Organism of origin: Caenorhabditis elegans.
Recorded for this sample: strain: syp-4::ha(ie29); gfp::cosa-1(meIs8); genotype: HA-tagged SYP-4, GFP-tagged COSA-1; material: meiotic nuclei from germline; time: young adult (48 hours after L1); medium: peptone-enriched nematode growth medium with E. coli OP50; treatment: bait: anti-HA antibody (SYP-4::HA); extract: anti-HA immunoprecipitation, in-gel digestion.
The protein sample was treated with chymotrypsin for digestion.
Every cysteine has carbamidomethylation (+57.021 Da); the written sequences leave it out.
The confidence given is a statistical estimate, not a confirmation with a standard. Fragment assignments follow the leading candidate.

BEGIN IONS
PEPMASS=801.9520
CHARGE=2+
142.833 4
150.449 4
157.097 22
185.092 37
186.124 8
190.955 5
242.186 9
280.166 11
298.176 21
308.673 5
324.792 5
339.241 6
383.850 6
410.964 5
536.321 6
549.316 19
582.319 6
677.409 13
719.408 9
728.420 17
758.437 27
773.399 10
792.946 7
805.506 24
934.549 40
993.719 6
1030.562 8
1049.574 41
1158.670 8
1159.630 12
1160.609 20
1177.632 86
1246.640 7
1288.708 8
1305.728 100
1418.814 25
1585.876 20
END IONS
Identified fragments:
m/z 157.097: a2
m/z 185.092: b2
m/z 186.124: internal KG
m/z 242.186: internal IK
m/z 280.166: b3-H2O
m/z 298.176: b3
m/z 339.241: internal PIK
m/z 536.321: b5-H2O
m/z 549.316: y5
m/z 677.409: y6
m/z 719.408: b13^2
m/z 758.437: y13^2
m/z 792.946: precursor-H2O^2
m/z 805.506: y7
m/z 934.549: y8
m/z 1049.574: y9
m/z 1159.630: y10-H2O
m/z 1160.609: y10-NH3
m/z 1177.632: y10
m/z 1288.708: y11-NH3
m/z 1305.728: y11
m/z 1418.814: y12
Likeliest peptide: SPIKQDEKKGVARF
Est. probability: 99%
Chemical formula: C71H119N21O21
Monoisotopic mass: 1601.8889 Da
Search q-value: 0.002
Source protein: Inorganic pyrophosphatase 1 (pyp-1, Q18680)
Protein positions: 210-223
Species: Caenorhabditis elegans
Precursor neutral mass: 1601.889 Da
Order not fixed by the main ion series: G10-R13